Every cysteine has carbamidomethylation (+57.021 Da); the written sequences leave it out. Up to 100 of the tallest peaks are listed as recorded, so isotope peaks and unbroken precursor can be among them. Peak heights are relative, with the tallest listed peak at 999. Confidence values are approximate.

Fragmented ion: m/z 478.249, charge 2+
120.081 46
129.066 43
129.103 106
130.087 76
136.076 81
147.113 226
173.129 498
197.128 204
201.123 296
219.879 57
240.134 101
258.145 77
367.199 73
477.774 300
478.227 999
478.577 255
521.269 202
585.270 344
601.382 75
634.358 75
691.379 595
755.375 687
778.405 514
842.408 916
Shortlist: {"LSGIAM(ox)GYK": 0.99}
Modifications: oxidation on M6
Theoretical neutral mass: 954.4845 Da
Backbone bonds with an ion: 6 of 8
Taxon: Trichoplusia ni
Precursor neutral mass: 954.483 Da
Fragment matches: y1-H2O = 129.10 | y1-NH3 = 130.09 | Y immonium = 136.08 | y1 = 147.11 | a2 = 173.13 | b2 = 201.12 | b3-H2O = 240.13 | b3 = 258.15 | y3 = 367.20 | y5-CH4SO = 521.27 | y5 = 585.27 | y6-CH4SO = 634.36 | y7-CH4SO = 691.38 | y7 = 755.38 | y8-CH4SO = 778.41 | y8 = 842.41

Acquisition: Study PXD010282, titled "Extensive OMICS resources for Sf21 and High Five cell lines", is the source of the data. The study's record names Spodoptera frugiperda and Trichoplusia ni. The proteins underwent trypsin digestion. Charge deconvolution was applied to those fragments whose charge was readable.